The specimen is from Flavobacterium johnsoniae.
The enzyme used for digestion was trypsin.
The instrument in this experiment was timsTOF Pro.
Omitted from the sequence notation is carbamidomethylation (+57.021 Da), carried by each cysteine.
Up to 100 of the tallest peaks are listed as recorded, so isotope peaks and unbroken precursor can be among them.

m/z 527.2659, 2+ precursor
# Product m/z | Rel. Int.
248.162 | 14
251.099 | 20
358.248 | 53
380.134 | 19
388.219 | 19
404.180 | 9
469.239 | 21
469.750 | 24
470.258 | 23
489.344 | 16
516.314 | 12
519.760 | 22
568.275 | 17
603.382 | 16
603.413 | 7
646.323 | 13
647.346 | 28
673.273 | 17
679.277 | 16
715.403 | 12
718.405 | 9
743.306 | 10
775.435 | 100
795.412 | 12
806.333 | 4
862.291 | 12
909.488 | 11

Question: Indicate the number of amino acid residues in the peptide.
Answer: Residues: 9.

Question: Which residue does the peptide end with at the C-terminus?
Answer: Lysine (K).

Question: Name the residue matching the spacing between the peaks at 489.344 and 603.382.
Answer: The peaks are 114.038 apart, matching asparagine (N) with residue mass 114.043.

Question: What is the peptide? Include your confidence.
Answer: DYGDNIKTK, 0.99

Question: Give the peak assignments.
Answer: y7 = 775.435 | y3-H2O = 358.248 | y8++ = 469.750 | a2 = 251.099 | y7++ = 388.219 | y4 = 489.344 | y5 = 603.382 | y2 = 248.162 | y6 = 718.405